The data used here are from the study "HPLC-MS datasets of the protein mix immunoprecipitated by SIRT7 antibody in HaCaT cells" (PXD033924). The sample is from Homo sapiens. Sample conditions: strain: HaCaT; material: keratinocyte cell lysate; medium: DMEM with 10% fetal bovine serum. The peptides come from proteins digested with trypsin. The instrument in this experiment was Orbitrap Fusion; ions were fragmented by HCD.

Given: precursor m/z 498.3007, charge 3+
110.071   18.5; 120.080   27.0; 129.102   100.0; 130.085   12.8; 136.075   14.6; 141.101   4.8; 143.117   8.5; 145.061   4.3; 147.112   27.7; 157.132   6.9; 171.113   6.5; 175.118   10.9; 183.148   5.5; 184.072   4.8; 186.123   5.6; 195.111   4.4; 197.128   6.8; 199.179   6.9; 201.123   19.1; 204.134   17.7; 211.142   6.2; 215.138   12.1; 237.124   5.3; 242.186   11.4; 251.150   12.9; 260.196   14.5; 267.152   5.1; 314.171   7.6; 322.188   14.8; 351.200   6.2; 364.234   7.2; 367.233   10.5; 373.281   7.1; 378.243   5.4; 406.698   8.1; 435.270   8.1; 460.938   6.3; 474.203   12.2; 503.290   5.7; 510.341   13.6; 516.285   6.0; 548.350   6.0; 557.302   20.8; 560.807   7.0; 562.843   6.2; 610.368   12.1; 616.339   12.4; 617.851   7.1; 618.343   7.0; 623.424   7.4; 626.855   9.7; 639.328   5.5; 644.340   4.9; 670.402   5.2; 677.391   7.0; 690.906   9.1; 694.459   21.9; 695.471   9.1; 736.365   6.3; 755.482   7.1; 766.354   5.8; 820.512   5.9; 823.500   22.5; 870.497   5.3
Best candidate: LKGSGNLEAIHIIK
Certainty: 99%
Modifications: none
Share of listed intensity explained: 46%
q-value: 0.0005
Measured neutral mass: 1491.880 Da
What each peak is:
- y1, 147.11
- y2, 260.20
- y3, 373.28
- y4, 510.34
- y5, 623.42
- y6, 694.46
- y7, 823.50
- b2, 242.19
- b6, 557.30
- b11++, 560.81
- y1-H2O, 129.10
- y1-NH3, 130.09
- b3-H2O++, 141.10
- int LEA, 314.17
- int AIH, 322.19
- int IHI, 364.23
- int AIHI, 435.27
- imm H, 110.07